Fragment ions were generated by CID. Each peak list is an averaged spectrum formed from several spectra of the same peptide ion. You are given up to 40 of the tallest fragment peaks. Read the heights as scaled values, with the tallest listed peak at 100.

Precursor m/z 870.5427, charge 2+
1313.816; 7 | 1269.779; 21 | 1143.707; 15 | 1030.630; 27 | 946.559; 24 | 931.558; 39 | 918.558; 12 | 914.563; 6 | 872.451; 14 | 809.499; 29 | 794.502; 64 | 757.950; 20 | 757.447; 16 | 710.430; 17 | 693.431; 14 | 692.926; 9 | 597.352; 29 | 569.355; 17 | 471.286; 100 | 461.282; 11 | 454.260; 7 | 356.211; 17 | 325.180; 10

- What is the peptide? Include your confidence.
  LLEAGLLVHPLIPLNK, probability 99%

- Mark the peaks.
  int. PLN	325.18
b3	356.21
y4-NH3	454.26
int. HPLI	461.28
y4	471.29
a6	569.36
b6	597.35
y13 2+	692.93
y13 2+ M+1	693.43
b7	710.43
y14 2+	757.45
y14 2+ M+1	757.95
y7	794.50
b8	809.50
a9	918.56
y8	931.56
b9	946.56
y9	1030.63
y10	1143.71
b12	1269.78
y12	1313.82

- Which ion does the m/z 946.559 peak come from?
  That's b9 at m/z 946.559, in other words the first 9 residues (LLEAGLLVH), charge 1+.

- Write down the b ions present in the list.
  b3, b6, b7, b8, b9 and b12.

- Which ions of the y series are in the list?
  y4, y7, y8, y9, y10, y12, y13 and y14.